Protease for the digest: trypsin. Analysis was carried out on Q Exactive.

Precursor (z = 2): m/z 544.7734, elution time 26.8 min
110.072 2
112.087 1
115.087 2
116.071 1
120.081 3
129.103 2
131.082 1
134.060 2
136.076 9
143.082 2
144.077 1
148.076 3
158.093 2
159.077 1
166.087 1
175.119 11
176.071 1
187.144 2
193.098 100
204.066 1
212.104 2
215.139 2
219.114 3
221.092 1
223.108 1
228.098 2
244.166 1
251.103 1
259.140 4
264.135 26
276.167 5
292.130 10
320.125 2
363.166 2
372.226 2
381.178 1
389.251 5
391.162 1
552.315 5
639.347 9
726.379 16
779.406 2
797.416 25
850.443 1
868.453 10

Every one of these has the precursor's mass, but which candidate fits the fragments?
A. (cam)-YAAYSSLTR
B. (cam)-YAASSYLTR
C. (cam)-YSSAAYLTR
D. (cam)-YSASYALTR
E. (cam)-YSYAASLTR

Choice B ((cam)-YAASSYLTR).

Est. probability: 0.85
Ion assignments:
m/z 112.087: imm. R-NH3
m/z 115.087: int(AA-CO)
m/z 131.082: int(AS-CO)
m/z 136.076: imm. Y
m/z 143.082: int(AA)
m/z 158.093: y1-NH3
m/z 159.077: int(AS)
m/z 175.119: y1
m/z 187.144: int(LT-CO)
m/z 193.098: a1
m/z 215.139: int(LT)
m/z 221.092: b1
m/z 223.108: int(SY-CO)
m/z 251.103: int(SY)
m/z 259.140: y2-NH3
m/z 264.135: a2
m/z 276.167: y2
m/z 292.130: b2
m/z 363.166: b3
m/z 372.226: y3-NH3
m/z 389.251: y3
m/z 552.315: y4
m/z 639.347: y5
m/z 726.379: y6
m/z 779.406: y7-H2O
m/z 797.416: y7
m/z 850.443: y8-H2O
m/z 868.453: y8